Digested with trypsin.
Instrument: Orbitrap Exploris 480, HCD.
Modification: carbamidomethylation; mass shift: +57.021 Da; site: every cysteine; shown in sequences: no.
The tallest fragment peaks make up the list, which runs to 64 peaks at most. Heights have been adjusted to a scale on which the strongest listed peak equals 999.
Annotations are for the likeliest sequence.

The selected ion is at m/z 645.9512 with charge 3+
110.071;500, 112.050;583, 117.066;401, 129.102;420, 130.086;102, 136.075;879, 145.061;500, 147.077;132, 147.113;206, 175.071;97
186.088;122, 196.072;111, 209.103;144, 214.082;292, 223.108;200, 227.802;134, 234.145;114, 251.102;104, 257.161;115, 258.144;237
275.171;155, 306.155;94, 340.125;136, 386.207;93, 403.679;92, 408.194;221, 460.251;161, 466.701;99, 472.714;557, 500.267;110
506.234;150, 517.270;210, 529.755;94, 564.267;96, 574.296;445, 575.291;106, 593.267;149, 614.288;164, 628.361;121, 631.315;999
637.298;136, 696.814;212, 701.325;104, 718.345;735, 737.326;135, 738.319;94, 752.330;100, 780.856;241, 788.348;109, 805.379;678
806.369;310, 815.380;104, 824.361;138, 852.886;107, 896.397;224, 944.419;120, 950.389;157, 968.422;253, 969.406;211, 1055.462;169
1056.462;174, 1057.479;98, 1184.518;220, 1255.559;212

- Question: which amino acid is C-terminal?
  K = lysine.

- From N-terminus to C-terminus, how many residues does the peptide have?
  21 amino acid residues.

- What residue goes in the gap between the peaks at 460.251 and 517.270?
  Difference 57.019, in line with glycine (G) (residue mass 57.021).

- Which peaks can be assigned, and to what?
  110.071 = imm H; 117.066 = a2; 129.102 = y1-H2O; 130.086 = y1-NH3; 136.075 = imm Y; 145.061 = b2; 147.077 = int(SS-CO); 147.113 = y1; 175.071 = int(SS); 186.088 = int(GQ); 209.103 = int(AH); 214.082 = b3-H2O; 223.108 = int(SY-CO); 251.102 = int(SY); 257.161 = y2-H2O; 258.144 = y2-NH3; 275.171 = y2; 306.155 = int(PAH); 386.207 = y3-NH3; 460.251 = y4; 506.234 = int(PAHAE); 517.270 = y5; 574.296 = y6; 593.267 = int(PAHAES); 614.288 = y7-NH3; 631.315 = y7; 696.814 = y14++; 701.325 = y8-NH3; 718.345 = y8; 752.330 = b9; 780.856 = y16++; 788.348 = y9-NH3; 805.379 = y9; 824.361 = y17++; 852.886 = y18++; 896.397 = y19++; 950.389 = b11-H2O; 968.422 = precursor++; 1055.462 = y11; 1056.462 = y11 13C; 1184.518 = y12; 1255.559 = y13

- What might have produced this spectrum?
  GSSGSPAHAESYSSGGGGQQK
Confidence: very strong, 99%

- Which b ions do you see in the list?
  b2 and b9.